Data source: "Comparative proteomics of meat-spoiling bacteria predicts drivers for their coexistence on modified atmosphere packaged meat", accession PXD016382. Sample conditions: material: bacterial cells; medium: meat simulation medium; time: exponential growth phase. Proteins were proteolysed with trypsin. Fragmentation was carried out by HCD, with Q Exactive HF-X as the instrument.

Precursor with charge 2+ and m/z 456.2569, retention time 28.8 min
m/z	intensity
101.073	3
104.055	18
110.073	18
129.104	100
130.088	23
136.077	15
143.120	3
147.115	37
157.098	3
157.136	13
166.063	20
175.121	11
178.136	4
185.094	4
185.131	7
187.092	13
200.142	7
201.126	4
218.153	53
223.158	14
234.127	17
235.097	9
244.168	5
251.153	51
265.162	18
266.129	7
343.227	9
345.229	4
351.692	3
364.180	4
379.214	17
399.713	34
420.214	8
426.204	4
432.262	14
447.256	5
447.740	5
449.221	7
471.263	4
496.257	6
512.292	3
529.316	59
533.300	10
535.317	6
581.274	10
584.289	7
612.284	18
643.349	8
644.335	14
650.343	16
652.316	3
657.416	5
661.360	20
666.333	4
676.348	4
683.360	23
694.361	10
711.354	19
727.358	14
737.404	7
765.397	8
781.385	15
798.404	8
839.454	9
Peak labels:
147.115 y1 +K
218.153 y2 +A
420.214 y4 +SD
533.300 y5 +I
661.360 y6 +Q
399.713 y7^2 +H
251.153 b2 +LH
379.214 b3 +Q
694.361 b6 +ISD
765.397 b7 +A
129.104 y1-H2O
130.088 y1-NH3
200.142 y2-H2O
201.126 y2-NH3
643.349 y6-H2O
644.335 y6-NH3
676.348 b6-H2O
223.158 a2
737.404 a7
447.256 precursor-H2O^2
447.740 precursor-NH3^2
101.073 imm Q
110.073 imm H
Ranking:
1. LHQISDAK (near certain, 99%)
Modified residues: none
Precursor mass error: +13.2 ppm
Explained intensity: 51%
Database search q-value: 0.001
Precursor neutral mass: 910.499 Da
Termini: one end was not made by the enzyme
Order taken from the database: S5-D6